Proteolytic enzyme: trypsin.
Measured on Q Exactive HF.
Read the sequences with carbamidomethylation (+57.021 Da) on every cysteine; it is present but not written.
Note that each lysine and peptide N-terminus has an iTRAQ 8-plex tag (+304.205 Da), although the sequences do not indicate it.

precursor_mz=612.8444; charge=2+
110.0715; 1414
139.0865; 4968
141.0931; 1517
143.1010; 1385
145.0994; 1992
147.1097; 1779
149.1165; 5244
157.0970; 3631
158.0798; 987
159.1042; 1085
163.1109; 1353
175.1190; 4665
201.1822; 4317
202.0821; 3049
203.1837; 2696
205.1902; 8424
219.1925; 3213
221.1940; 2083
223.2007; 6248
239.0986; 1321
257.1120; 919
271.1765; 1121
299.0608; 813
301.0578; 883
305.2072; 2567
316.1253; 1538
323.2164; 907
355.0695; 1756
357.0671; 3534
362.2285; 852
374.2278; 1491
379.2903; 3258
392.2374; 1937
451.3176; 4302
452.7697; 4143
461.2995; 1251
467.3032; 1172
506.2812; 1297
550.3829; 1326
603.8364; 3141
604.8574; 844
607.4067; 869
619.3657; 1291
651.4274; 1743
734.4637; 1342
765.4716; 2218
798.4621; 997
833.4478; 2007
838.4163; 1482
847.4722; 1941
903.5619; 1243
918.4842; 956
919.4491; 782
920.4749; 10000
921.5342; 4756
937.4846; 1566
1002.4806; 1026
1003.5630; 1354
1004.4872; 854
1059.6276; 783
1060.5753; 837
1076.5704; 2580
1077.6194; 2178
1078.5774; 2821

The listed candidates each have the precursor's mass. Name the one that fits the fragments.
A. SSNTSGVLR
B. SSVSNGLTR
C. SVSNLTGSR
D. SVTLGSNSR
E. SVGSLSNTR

SSNTSGVLR (A). Counting the matched b and y ions gives 5 for A, 3 for B, 3 for C, 3 for D and 3 for E.

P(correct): 95%
Ion assignments:
175.1190 → y1
271.1765 → y2-NH3
392.2374 → b1
603.8364 → precursor-H2O 2+
833.4478 → y8
838.4163 → b6
920.4749 → b7-NH3
937.4846 → b7